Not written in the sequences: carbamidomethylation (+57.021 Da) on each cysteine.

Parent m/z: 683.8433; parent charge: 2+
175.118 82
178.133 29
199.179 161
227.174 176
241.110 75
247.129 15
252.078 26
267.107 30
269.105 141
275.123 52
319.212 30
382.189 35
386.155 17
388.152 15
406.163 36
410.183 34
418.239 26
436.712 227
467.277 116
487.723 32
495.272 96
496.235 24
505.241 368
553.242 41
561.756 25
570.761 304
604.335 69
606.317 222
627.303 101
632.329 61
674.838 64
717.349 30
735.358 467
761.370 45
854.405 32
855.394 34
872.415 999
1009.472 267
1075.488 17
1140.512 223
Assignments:
175.118	y1
418.239	y4
606.317	y6
735.358	y7
872.415	y8
436.712	y8²⁺
1009.472	y9
505.241	y9²⁺
1140.512	y10
570.761	y10²⁺
627.303	y11²⁺
227.174	b2
495.272	b4
632.329	b5
761.370	b6
717.349	y7-H2O
854.405	y8-H2O
855.394	y8-NH3
496.235	y9-H2O²⁺
561.756	y10-H2O²⁺
1075.488	b10-H2O
199.179	a2
467.277	a4
604.335	a5
674.838	precursor-H2O²⁺
241.110	internal MH-CO
247.129	internal HH-CO
267.107	internal HE
269.105	internal MH
275.123	internal HH
382.189	internal IMH
406.163	internal MHH
Proposed peptide: IIMHHETSGSVR [almost certain]
Mods: none
Elemental formula: C57H95N19O18S
Calculated monoisotopic mass: 1365.6823 Da
Share of listed intensity explained: 95%
Backbone bonds with an ion: 8 of 11
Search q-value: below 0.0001
Protein match: Candidate alpha-glucosidase Glycoside hydrolase family 97 (Fjoh_1400, A5FK37)
Taxon: Flavobacterium johnsoniae
Neutral mass: 1365.672 Da
Stretches of unproven order: T7-S8, G9-V11

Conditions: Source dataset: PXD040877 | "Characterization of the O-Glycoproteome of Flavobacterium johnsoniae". Material from Flavobacterium johnsoniae UW101 was analysed. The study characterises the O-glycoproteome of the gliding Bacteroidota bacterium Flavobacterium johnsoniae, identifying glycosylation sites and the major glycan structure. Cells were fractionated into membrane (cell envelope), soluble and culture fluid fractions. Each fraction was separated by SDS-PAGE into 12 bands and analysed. The sample: strain: UW101; material: soluble fraction; extract: SDS-PAGE gel bands, trypsin digest. Protease for the digest: trypsin. Instrument = Orbitrap Fusion Lumos.